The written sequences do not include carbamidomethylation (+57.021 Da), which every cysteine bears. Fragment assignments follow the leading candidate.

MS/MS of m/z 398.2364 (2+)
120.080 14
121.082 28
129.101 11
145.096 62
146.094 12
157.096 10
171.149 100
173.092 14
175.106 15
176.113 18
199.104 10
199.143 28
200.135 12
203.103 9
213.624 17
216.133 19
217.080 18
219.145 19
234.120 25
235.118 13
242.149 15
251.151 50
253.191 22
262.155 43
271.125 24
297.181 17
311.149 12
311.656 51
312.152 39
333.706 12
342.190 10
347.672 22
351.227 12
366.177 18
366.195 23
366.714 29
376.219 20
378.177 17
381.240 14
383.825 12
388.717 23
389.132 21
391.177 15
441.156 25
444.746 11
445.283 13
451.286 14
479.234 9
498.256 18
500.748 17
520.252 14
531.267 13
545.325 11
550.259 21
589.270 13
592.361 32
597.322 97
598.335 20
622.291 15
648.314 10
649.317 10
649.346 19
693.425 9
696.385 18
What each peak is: 498.256 -> y_4 | 597.322 -> y_5 | 696.385 -> y_6 | 199.143 -> b_2 | 649.346 -> b_6 | 129.101 -> y_1-H2O | 216.133 -> y_2-H2O | 381.240 -> b_4-H2O | 171.149 -> a_2
What it could be:
- VVVTYSK 0.98
Monoisotopic mass: 794.4538 Da | Cleavages seen: 4 of 6 | Source protein: Cation-independent mannose-6-phosphate receptor (IGF2R, P11717) | Location: 2072-2078 | Taxon: Homo sapiens | Residues the ladder does not order: T4-S6

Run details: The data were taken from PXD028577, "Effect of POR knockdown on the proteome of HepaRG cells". The sample derives from Homo sapiens. Experimental condition: strain: HepaRG; material: differentiated HepaRG cells. The proteins had been digested by trypsin. The spectra were recorded on 6550 iFunnel Q-TOF LC/MS.